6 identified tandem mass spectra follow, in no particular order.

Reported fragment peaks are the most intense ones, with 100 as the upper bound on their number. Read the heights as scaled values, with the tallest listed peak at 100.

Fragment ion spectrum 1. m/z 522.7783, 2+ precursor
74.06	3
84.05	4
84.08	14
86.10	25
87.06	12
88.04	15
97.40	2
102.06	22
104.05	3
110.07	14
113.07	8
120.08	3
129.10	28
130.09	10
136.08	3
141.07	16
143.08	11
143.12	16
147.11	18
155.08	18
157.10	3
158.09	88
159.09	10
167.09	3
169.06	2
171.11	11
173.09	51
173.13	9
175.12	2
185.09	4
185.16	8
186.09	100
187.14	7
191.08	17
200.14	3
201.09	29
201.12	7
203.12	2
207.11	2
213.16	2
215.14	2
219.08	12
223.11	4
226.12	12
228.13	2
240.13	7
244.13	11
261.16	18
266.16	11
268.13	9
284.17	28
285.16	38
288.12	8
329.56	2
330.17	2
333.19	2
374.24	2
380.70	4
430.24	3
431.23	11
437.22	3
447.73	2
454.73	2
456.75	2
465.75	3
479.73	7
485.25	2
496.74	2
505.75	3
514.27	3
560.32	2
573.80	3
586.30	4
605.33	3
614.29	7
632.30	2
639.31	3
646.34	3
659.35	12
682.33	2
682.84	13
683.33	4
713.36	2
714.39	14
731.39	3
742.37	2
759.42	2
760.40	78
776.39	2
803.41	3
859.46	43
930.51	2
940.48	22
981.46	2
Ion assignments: 147.11 is y(1) | 284.17 is y(2) | 431.23 is y(3) | 659.35 is y(5) | 330.17 is y(5)(2+) | 760.40 is y(6) | 380.70 is y(6)(2+) | 859.46 is y(7) | 430.24 is y(7)(2+) | 930.51 is y(8) | 465.75 is y(8)(2+) | 186.09 is b(2) | 285.16 is b(3) | 129.10 is y(1)-H2O | 130.09 is y(1)-NH3 | 266.16 is y(2)-H2O | 742.37 is y(6)-H2O | 456.75 is y(8)-H2O(2+) | 169.06 is b(2)-NH3 | 268.13 is b(3)-NH3 | 87.06 is a(1) | 158.09 is a(2) | 514.27 is parent-NH3(2+) | 143.12 is AV-CO internal | 171.11 is AV internal | 173.13 is VT-CO internal | 201.12 is VT internal | 74.06 is imm(T) | 84.08 is imm(K-NH3) | 86.10 is imm(L/I) | 110.07 is imm(H) | 120.08 is imm(F)
Proposed peptide: NAVTS(+27.99)IFHK (strong, 85%)
Modifications: formylation on S5
Formula: C47H73N13O14
Theoretical neutral mass: 1043.5400 Da
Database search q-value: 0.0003

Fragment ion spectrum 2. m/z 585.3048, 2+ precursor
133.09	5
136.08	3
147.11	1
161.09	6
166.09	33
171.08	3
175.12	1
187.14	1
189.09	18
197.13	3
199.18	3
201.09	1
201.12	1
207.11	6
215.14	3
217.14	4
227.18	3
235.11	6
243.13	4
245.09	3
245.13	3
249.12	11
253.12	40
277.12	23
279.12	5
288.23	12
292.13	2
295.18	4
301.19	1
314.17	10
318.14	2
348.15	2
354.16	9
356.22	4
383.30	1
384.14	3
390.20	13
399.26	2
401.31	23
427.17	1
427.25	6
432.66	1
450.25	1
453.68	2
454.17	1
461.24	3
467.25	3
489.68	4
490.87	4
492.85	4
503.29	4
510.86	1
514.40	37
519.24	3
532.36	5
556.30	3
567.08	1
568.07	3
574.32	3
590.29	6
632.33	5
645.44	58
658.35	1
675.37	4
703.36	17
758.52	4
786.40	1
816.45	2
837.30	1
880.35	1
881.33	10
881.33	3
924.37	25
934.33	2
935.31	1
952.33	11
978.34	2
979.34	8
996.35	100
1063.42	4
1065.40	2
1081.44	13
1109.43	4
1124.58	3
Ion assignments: 166.09 is y(1) | 253.12 is y(2) | 354.16 is y(3) | 467.25 is y(4) | 277.12 is b(2) | 390.20 is b(3) | 503.29 is b(4) | 632.33 is b(5) | 703.36 is b(6) | 816.45 is b(7) | 235.11 is y(2)-H2O | 249.12 is a(2) | 675.37 is a(6) | 314.17 is LEA internal | 356.22 is EIL internal | 427.25 is ILEA internal
Proposed peptide: FEILEAITSF (strong, 90%)
Modifications: none
Formula: C56H84N10O17
Theoretical neutral mass: 1168.6016 Da
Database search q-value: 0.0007

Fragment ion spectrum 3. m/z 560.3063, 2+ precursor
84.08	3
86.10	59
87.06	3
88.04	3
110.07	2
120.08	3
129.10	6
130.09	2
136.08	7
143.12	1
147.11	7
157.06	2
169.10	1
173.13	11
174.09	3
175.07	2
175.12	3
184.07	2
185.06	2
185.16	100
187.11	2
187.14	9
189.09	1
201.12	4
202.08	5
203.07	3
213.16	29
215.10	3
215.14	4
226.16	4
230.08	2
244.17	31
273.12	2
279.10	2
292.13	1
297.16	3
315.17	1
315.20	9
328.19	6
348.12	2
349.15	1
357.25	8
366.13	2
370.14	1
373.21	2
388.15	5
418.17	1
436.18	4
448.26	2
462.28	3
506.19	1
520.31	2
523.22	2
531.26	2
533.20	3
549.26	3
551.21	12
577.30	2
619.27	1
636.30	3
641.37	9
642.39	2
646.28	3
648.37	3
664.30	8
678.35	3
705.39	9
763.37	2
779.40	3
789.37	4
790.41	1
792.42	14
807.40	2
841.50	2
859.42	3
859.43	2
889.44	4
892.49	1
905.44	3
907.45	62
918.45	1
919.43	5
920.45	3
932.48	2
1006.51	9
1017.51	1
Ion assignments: 147.11 is y(1) | 244.17 is y(2) | 357.25 is y(3) | 520.31 is y(4) | 648.37 is y(6) | 705.39 is y(7) | 792.42 is y(8) | 907.45 is y(9) | 1006.51 is y(10) | 213.16 is b(2) | 328.19 is b(3) | 129.10 is y(1)-H2O | 130.09 is y(1)-NH3 | 226.16 is y(2)-H2O | 889.44 is y(9)-H2O | 185.16 is a(2) | 175.07 is DS-CO internal | 184.07 is SGG-H2O internal | 185.06 is DS-H2O internal | 187.11 is VD-CO internal | 202.08 is SGG internal | 203.07 is DS internal | 215.10 is VD internal | 273.12 is SGGA internal | 292.13 is GAY internal | 349.15 is GGAY internal | 84.08 is imm(K-NH3) | 86.10 is imm(L/I) | 88.04 is imm(D) | 136.08 is imm(Y)
Proposed peptide: LVDSGGAYLPK (very strong, 99%)
Modifications: none
Formula: C51H82N12O16
Theoretical neutral mass: 1118.5972 Da
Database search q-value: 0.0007

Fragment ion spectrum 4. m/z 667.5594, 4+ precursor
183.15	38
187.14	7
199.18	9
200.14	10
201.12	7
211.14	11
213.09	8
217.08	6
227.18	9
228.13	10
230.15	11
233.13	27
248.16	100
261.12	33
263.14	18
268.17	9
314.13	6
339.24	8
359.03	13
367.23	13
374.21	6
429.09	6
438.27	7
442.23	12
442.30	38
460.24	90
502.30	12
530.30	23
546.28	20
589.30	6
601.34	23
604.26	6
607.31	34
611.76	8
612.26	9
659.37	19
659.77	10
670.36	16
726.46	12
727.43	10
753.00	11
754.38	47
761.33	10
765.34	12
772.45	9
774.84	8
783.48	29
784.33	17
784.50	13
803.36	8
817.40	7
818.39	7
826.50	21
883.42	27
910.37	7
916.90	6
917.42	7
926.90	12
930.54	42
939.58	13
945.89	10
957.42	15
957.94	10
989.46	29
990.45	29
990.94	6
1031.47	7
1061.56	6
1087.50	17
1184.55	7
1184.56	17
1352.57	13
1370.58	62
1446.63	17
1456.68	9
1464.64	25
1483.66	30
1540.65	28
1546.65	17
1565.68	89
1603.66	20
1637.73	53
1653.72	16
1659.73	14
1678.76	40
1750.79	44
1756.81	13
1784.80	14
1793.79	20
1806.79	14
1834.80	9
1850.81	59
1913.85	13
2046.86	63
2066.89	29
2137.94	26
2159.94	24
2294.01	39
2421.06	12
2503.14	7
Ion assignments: 248.16 is y(2) | 460.24 is y(4) | 607.31 is y(5) | 754.38 is y(6) | 883.42 is y(7) | 1087.50 is y(9) | 1184.56 is y(10) | 1464.64 is y(12) | 1565.68 is y(13) | 1678.76 is y(14) | 1793.79 is y(15) | 1850.81 is y(16) | 2066.89 is y(18) | 2137.94 is y(19) | 2294.01 is y(21) | 261.12 is b(2) | 374.21 is b(3) | 530.30 is b(5) | 601.34 is b(6) | 817.40 is b(8) | 989.46 is b(10) | 1370.58 is b(13) | 1483.66 is b(14) | 1637.73 is b(16) | 1784.80 is b(17) | 1913.85 is b(18) | 230.15 is y(2)-H2O | 442.23 is y(4)-H2O | 589.30 is y(5)-H2O | 1446.63 is y(12)-H2O | 774.84 is y(13)-NH3(2+) | 916.90 is y(16)-H2O(2+) | 670.36 is b(7)-H2O | 1352.57 is b(13)-H2O | 233.13 is a(2) | 502.30 is a(5) | 1756.81 is a(17) | 183.15 is PI-CO internal | 211.14 is PI internal | 213.09 is PD internal | 217.08 is SE internal | 228.13 is GVA internal | 268.17 is PIG internal | 314.13 is PDT internal | 367.23 is PIGV internal | 438.27 is PIGVA internal
Proposed peptide: YPIGVASEGDITELPGFEFFPDTK with a calcium ion in place of two protons (+37.947 Da) (unlocalised) (strong, 90%)

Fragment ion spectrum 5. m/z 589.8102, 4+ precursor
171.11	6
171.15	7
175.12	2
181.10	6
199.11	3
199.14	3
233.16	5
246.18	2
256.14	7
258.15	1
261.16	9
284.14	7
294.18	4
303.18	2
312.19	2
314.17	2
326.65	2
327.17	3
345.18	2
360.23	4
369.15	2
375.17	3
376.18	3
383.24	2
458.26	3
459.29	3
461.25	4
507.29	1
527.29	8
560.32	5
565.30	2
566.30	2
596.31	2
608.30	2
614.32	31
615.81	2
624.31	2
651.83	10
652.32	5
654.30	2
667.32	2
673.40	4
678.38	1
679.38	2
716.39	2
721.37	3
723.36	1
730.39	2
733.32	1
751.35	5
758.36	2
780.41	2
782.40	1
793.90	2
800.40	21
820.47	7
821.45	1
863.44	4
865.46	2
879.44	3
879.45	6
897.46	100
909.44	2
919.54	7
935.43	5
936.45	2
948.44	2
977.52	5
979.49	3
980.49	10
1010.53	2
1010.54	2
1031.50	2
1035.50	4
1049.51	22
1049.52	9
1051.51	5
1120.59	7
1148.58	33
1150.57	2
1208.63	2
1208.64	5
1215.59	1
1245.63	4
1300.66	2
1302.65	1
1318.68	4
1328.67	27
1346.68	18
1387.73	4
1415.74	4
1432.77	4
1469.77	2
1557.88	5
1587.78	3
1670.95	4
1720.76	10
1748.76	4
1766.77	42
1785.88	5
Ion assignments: 246.18 is y(2) | 383.24 is y(3) | 527.29 is y(5) | 614.32 is y(6) | 800.40 is y(7) | 897.46 is y(8) | 1010.54 is y(9) | 1208.64 is y(11) | 793.90 is y(15)(2+) | 1785.88 is y(17) | 171.11 is b(2) | 258.15 is b(3) | 345.18 is b(4) | 458.26 is b(5) | 1049.52 is b(11) | 1148.58 is b(12) | 1245.63 is b(13) | 1346.68 is b(14) | 596.31 is y(6)-H2O | 782.40 is y(7)-H2O | 879.45 is y(8)-H2O | 327.17 is b(4)-H2O | 1328.67 is b(14)-H2O | 1120.59 is a(12) | 181.10 is PT-H2O internal | 199.11 is PT internal | 256.14 is PW-CO internal | 284.14 is PW internal | 294.18 is PTL-H2O internal | 312.19 is PTL internal | 369.15 is SGSH internal
Proposed peptide: IGSSLIAQAADVPTLPWSGSHVK and a sodium ion in place of a proton (+21.982 Da), position not fixed by the fragments (strong, 90%)

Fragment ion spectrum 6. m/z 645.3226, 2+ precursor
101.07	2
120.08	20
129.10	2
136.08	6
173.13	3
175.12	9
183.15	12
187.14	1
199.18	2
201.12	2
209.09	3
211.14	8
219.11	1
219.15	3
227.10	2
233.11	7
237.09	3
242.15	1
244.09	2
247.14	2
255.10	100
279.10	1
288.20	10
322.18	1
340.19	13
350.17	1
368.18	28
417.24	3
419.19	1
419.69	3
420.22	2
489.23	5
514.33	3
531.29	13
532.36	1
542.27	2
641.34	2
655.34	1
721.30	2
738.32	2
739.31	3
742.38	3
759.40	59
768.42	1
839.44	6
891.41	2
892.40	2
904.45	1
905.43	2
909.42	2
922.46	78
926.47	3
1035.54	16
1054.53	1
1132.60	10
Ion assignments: 175.12 is y(1) | 288.20 is y(2) | 417.24 is y(3) | 531.29 is y(4) | 759.40 is y(6) | 922.46 is y(7) | 1035.54 is y(8) | 1132.60 is y(9) | 255.10 is b(2) | 368.18 is b(3) | 904.45 is y(7)-H2O | 905.43 is y(7)-NH3 | 237.09 is b(2)-H2O | 350.17 is b(3)-H2O | 227.10 is a(2) | 340.19 is a(3) | 183.15 is PL-CO internal | 211.14 is PL internal | 244.09 is NE internal | 279.10 is YD internal | 489.23 is PLYD internal | 136.08 is imm(Y)
Proposed peptide: (+27.99)-EPLYDINELR (strong, 90%)
Modifications: formylation on the N-terminus
Formula: C57H88N14O20
Theoretical neutral mass: 1288.6299 Da
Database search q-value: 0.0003

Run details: The sample derives from Arabidopsis thaliana. Digestion protease: trypsin. Spectrometer: Q Exactive HF. Note that fragments of known charge are reported as if singly charged.